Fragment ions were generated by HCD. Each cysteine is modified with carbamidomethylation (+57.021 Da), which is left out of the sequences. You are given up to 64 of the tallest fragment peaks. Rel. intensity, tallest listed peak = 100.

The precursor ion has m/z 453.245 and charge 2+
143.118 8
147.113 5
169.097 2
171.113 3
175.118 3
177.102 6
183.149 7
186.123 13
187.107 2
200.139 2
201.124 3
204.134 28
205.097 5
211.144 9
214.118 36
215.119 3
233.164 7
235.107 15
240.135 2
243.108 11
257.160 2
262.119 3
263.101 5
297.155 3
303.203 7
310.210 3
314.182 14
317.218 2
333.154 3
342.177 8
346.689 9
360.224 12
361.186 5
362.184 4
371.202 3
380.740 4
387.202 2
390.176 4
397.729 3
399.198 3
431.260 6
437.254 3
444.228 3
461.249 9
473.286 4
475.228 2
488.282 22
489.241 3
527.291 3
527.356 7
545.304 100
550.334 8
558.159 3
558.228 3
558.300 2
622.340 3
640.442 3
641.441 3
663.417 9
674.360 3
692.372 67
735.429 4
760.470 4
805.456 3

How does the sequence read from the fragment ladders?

The neutral mass is 904.475 Da for the 2+ precursor at m/z 453.245.

The y ladder begins at 19.018 (water plus a proton) and is read from the C-terminus:
y1 147.113: +128.095 = K
y2 204.134: +57.021 = G
y3 303.203: +99.069 = V
y4 360.224: +57.021 = G
y5 431.260: +71.036 = A
y6 488.282: +57.022 = G
y7 545.304: +57.022 = G
y8 692.372: +147.068 = F
y9 805.456: +113.084 = L/I
Subtracting the last y ion from MH+: 100.03 = G with the terminal +43.01

b series, reading in from the N-terminus, initial value a proton (1.007):
b2 214.118: +213.111 = a gap that fits G + R, or N + V (order open)
b3 361.186: +147.068 = F
b? 475.228: +114.042 = a gap consistent with N, or G + G

The matching peptide is [+43.0058]-GLFGGAGVGK; 904.477 Da is its calculated mass. Note that the steps do not separate L from I.

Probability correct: 0.99
Annotated peaks: 147.113: y1, 177.102: int. FG-CO, 186.123: a2, 187.107: y2-NH3, 204.134: y2, 205.097: int. FG, 214.118: b2, 215.119: b2 isotope, 243.108: int. GGAG, 262.119: int. FGG, 303.203: y3, 333.154: int. FGGA, 346.689: y8++, 360.224: y4, 361.186: b3, 431.260: y5, 475.228: b5, 488.282: y6, 545.304: y7, 692.372: y8, 805.456: y9